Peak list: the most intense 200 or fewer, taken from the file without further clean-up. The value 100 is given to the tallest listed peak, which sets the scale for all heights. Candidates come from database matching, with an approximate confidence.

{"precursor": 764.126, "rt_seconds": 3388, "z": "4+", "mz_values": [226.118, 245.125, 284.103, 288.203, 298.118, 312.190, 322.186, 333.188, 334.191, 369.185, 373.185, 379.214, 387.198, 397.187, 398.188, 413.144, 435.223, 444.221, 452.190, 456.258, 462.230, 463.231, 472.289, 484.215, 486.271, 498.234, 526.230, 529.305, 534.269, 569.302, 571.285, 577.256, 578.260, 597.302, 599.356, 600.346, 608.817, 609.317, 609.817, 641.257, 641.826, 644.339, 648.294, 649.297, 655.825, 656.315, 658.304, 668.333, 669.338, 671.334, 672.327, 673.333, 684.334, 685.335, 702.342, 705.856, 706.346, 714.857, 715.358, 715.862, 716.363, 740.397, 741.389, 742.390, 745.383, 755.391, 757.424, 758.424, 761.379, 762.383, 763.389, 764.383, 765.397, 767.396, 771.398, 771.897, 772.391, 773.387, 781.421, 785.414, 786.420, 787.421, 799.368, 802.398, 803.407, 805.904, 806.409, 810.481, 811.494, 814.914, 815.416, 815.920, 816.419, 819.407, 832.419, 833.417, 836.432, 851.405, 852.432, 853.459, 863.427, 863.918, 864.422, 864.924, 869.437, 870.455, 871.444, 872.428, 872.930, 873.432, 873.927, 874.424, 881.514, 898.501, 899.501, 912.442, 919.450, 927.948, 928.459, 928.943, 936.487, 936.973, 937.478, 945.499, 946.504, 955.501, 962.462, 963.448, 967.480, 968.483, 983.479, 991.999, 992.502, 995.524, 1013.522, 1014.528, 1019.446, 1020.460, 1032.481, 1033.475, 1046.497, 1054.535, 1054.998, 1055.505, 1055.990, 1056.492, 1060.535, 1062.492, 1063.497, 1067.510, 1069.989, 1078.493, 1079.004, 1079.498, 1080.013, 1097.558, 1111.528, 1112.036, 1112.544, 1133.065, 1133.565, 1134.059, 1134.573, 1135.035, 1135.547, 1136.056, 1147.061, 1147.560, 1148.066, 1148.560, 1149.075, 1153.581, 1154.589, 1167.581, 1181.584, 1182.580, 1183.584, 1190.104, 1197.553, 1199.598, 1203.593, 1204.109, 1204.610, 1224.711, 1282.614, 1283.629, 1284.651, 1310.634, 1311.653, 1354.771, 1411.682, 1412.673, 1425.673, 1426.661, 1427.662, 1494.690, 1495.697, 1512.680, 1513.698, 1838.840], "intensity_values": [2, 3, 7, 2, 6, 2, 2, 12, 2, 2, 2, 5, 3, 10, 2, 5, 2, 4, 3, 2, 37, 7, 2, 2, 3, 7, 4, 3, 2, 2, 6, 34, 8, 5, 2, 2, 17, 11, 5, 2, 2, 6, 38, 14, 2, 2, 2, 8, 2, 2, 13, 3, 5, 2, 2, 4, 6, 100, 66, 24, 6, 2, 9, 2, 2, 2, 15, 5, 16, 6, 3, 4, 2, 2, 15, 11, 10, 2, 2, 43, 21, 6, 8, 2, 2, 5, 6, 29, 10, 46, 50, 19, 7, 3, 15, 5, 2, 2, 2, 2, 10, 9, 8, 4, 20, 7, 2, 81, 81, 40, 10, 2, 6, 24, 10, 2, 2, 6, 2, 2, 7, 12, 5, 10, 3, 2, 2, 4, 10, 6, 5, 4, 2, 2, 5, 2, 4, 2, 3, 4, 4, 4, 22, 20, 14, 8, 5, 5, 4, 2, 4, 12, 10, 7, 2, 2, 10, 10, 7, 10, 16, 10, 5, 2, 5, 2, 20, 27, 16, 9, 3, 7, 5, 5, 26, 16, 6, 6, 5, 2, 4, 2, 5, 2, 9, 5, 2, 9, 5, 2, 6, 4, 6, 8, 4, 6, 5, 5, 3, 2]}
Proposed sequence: GELRDTILDWE[Dehydrated]DSLPDRDLALADEASR
Probability: 0.75
Also possible: GELRDTILDWED[Dehydrated]SLPDRDLALADEASR (prob. 0.10); GELRDTILD[Dehydrated]WEDSLPDRDLALADEASR (prob. 0.05)
These differ only in where the modification sits.
Species: Homo sapiens
Ions assigned, taking the likeliest candidate: y13++ (714.857), y16++ (872.428), y16++ isotope (872.930), y13++ isotope (715.358), y15++ isotope (815.416), y15++ (814.914), b7 (785.414), y16++ 2nd isotope (873.432), y6 (648.294), y4 (462.230), y5 (577.256), b20++ isotope (1147.560), b10-H2O (1181.584), b8 (898.501), y13++ 2nd isotope (715.862), b18++ (1054.998), b7 isotope (786.420), b20++ (1147.061), b18++ isotope (1055.505), y15++ 2nd isotope (815.920), y11++ (608.817), b20++ 2nd isotope (1148.066), y7 (761.379), b10-H2O isotope (1182.580), a7 (757.424), y14++ (771.398), y8 (832.419), y6 isotope (649.297), b6 (672.327), y3 (333.188), y19++ (1078.493), y11++ isotope (609.317), y14++ isotope (771.897), y19++ isotope (1079.004), b19++ isotope (1112.036), b8 isotope (899.501), y16++ 3rd isotope (873.927), b19++ (1111.528), y14++ 2nd isotope (772.391), y9 (945.499), y16-H2O++ (863.427), b20++ 3rd isotope (1148.560), y16-NH3++ (863.918), b11 (1310.634), y16-NH3++ isotope (864.422), y5 isotope (578.260), PDRDLA internal (668.333), y19++ 2nd isotope (1079.498), y4 isotope (463.231), y15++ 3rd isotope (816.419), b19++ 2nd isotope (1112.544), b7 2nd isotope (787.421), y13++ 3rd isotope (716.363), b13-H2O (1494.690), y7 isotope (762.383), b5 (571.285), WE[Dehydrated] internal (298.118), b12 (1425.673), b10-H2O 2nd isotope (1183.584), y17++ (927.948), y13-NH3 (1411.682), y15-NH3++ (806.409), y13-NH3++ (706.346), a6 (644.339), y20++ isotope (1135.547), y11++ 2nd isotope (609.817), b13-H2O isotope (1495.697), y10 (1060.535), a7 isotope (758.424), b13 (1512.680), b9 (1013.522), DWE[Dehydrated] internal (413.144), PDRDL internal (597.302), y8 isotope (833.417), y15-H2O++ (805.904), y13-H2O++ (705.856), y4-H2O (444.221), b21++ (1203.593), LDWE[Dehydrated] internal (526.230), y19-NH3++ (1069.989), y16-NH3++ 2nd isotope (864.924), b18-NH3++ (1046.497), y7 2nd isotope (763.389), y9 isotope (946.504), y2-NH3 (245.125), b6 isotope (673.333), b4 (456.258), PDRD internal (484.215), y3 isotope (334.191), b9 isotope (1014.528), y20++ (1135.035), b16++ (919.450), b10 (1199.598), PDRDLA internal isotope (669.338), b9-H2O (995.524), PDR internal (369.185), RDT internal (373.185), b11++ (655.825), y20++ 2nd isotope (1136.056), b7-H2O (767.396)

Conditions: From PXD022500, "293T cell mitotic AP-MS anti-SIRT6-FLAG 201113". Biological source: Homo sapiens. Recorded for this sample: strain: HEK293T; material: cells; treatment: paclitaxel (mitotic arrest); time: mitosis; medium: DMEM with 10% fetal bovine serum; extract: anti-FLAG immunoprecipitation, in-gel digest. Digest: trypsin. Instrument: Q Exactive HF (fragmentation by HCD).